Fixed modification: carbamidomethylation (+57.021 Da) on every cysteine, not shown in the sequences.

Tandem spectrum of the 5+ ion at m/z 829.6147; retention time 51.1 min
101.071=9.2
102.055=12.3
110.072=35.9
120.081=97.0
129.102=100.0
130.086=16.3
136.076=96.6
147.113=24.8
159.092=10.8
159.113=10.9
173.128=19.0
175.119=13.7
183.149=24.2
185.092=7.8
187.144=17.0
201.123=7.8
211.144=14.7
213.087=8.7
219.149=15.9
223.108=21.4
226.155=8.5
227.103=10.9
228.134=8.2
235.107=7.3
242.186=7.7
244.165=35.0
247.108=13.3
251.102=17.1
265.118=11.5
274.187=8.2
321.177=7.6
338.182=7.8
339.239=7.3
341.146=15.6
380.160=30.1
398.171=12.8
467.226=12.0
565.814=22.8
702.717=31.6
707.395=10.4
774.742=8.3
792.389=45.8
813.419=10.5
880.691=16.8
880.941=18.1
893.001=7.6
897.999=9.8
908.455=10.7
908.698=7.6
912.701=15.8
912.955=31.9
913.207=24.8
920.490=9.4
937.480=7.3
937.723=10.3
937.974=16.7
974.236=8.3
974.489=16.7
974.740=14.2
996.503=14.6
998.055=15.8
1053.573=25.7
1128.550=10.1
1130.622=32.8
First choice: YSFVQGEYRDTFTIDTDPSHNEGIIKPIKPLDYER 90%
Modifications: none; Elemental formula: C187H279N47O60; Mass error: +3.5 ppm; Matched intensity: 51%; Bond coverage: 10 of 34; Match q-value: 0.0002; Residues the ladder does not order: Y1-S2, V4-D15, T16-D17, P18-H20, N21-K26, P27-I28, P30-D32, Y33-E34
Fragment ions: imm(Q) 101.071, imm(E) 102.055, imm(H) 110.072, imm(F) 120.081, imm(Y) 136.076, y1 175.119, int PI-CO 183.149, int PS 185.092, int PI 211.144, int DP 213.087, a2 223.108, int KP 226.155, int VQ 228.134, int SF 235.107, int IK 242.186, b2 251.102, int IKP 339.239, b3-H2O 380.160, b3 398.171, y3 467.226, y9++ 565.814, y18+++ 702.717, y20+++ 774.742, y6 792.389, y15++ 893.001, y7 920.490, y18++ 1053.573, y9 1130.622

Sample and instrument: Proteins were cut into peptides with trypsin. Data were collected on Q Exactive HF-X.